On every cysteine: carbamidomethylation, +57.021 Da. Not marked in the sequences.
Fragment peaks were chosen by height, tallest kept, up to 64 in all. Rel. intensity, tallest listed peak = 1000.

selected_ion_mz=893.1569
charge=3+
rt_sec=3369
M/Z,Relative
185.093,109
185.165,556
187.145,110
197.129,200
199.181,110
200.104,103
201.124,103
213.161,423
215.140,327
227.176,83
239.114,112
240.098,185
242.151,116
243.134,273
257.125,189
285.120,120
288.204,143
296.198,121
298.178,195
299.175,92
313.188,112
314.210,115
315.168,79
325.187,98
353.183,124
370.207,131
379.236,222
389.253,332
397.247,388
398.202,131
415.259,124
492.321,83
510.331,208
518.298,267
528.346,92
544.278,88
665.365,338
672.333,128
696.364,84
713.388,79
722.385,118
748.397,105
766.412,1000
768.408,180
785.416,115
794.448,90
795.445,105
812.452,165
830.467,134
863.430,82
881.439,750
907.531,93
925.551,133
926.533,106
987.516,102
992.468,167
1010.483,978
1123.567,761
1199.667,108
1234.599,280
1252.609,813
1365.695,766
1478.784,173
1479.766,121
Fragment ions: 766.41 y6, 1010.48 y8, 1252.61 y10, 1365.70 y11, 1123.57 y9, 881.44 y7, 185.17 a2, 213.16 b2, 397.25 b4-H2O, 665.37 y5, 389.25 y3, 215.14 internal-IT, 1234.60 y10-H2O, 243.13 internal-IE, 518.30 y4, 510.33 b5-H2O, 197.13 internal-IT-H2O, 257.13 internal-QQ, 1478.78 y12, 992.47 y8-H2O, 812.45 b8-H2O, 288.20 y2, 830.47 b8, 370.21 internal-IQQ, 415.26 b4, 296.20 b3-H2O, 242.15 internal-IQ, 314.21 b3, 199.18 internal-II-CO, 187.15 internal-IT-CO, 1199.67 b11, 748.40 y6-H2O, 201.12 internal-SI, 528.35 b5, 227.18 internal-II, 863.43 y7-H2O, 315.17 internal-NSI
Candidate: VITTITNSIQQIIEIEDTFETLR (99%)
Mods: none; Theoretical neutral mass: 2676.4222 Da; Bond coverage: 16 of 22; Protein's organism: Cavia porcellus; Observed mass: 2676.449 Da

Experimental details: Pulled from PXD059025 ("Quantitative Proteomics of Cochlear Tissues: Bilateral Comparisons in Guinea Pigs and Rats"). The study covers Rattus norvegicus and Cavia porcellus. Sample details: run type: fraction series; material: cochlea (whole tissue); health: healthy; extract: SDS-PAGE in-gel trypsin digest; fraction: gel slice 4. Digestion of the proteins employed trypsin. Note that the data were acquired on Q Exactive with HCD fragmentation.